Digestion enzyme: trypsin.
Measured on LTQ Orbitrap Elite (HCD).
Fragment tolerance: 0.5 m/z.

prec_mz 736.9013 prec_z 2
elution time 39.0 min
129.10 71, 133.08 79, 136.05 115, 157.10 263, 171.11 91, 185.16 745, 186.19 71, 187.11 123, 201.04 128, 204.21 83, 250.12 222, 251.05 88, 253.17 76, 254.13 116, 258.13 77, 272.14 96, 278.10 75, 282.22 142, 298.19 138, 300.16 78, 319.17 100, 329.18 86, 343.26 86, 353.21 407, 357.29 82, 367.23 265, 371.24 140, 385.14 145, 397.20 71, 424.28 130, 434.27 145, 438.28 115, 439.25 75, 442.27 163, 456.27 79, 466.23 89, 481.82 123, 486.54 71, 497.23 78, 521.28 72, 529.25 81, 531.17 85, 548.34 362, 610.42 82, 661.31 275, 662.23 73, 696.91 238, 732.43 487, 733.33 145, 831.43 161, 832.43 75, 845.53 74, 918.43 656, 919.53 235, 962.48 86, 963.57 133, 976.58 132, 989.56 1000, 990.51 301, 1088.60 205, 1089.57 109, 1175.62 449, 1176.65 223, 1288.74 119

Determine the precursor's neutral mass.
1471.788 Da, calculated as (m/z − 1.00728) × 2.

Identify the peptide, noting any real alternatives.
IALSVASVALNDDGK
Match probability: 0.99
Other contenders: n/a

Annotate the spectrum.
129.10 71 y1-H2O, 133.08 79 ?, 136.05 115 ?, 157.10 263 a2, 171.11 91 ?, 185.16 745 b2, 186.19 71 ?, 187.11 123 y2-NH3, 201.04 128 ?, 204.21 83 y2, 250.12 222 ?, 251.05 88 ?, 253.17 76 ?, 254.13 116 ?, 258.13 77 ?, 272.14 96 ?, 278.10 75 ?, 282.22 142 ?, 298.19 138 b3, 300.16 78 ?, 319.17 100 y3, 329.18 86 ?, 343.26 86 ?, 353.21 407 ?, 357.29 82 a4, 367.23 265 b4-H2O, 371.24 140 ?, 385.14 145 b4, 397.20 71 ?, 424.28 130 ?, 434.27 145 y4, 438.28 115 ?, 439.25 75 ?, 442.27 163 ?, 456.27 79 a5, 466.23 89 b5-H2O, 481.82 123 ?, 486.54 71 ?, 497.23 78 ?, 521.28 72 ?, 529.25 81 ?, 531.17 85 y5-NH3, 548.34 362 y5, 610.42 82 ?, 661.31 275 y6, 662.23 73 y6 isotope, 696.91 238 ?, 732.43 487 y7, 733.33 145 y7 isotope, 831.43 161 y8, 832.43 75 y8 isotope, 845.53 74 ?, 918.43 656 y9, 919.53 235 y9 isotope, 962.48 86 ?, 963.57 133 ?, 976.58 132 ?, 989.56 1000 y10, 990.51 301 y10 isotope, 1088.60 205 y11, 1089.57 109 y11 isotope, 1175.62 449 y12, 1176.65 223 y12 isotope, 1288.74 119 y13

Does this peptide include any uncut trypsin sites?
It has none.